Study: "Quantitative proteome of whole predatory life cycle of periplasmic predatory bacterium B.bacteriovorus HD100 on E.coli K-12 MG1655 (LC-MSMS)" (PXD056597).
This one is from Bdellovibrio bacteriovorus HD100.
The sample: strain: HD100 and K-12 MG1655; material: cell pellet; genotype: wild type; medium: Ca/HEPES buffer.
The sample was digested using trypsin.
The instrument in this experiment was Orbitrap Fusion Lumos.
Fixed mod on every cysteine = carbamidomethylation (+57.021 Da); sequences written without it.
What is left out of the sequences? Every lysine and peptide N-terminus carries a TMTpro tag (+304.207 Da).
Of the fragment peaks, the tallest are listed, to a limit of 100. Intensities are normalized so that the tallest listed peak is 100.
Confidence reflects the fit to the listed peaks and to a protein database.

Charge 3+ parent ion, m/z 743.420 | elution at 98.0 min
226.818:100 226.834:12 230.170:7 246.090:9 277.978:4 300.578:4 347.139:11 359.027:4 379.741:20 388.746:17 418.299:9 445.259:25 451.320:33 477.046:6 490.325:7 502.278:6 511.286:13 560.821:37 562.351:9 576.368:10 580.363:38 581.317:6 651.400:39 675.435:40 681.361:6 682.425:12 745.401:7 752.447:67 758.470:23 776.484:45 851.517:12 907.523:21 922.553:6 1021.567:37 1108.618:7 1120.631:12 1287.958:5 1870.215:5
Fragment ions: {"y1": 451.320, "y2": 580.363, "y3": 651.400, "y4": 752.447, "y5": 851.517, "y6": 922.553, "y8": 1108.618, "b1": 418.299, "b3": 576.368, "b4": 675.435, "b5": 776.484, "b6": 907.523, "b7": 1021.567, "b8": 1120.631, "y2-H2O": 562.351, "b5-H2O": 758.470, "int MN": 246.090, "int TMN": 347.139}
Sequence: IGTVTMNVGEAVTAEK, probability 0.99
Elemental formula: C84[13C]14H168N20[15N]4O31S
Monoisotopic mass: 2227.2379 Da
Matched intensity: 59%
Backbone bonds with an ion: 13 of 15
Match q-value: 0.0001
Protein: Large ribosomal subunit protein uL1 (rplA, Q6MJ04)
Residues: 140-155
Organism: Bdellovibrio bacteriovorus
Residues the ladder does not order: G2-T3, G9-E10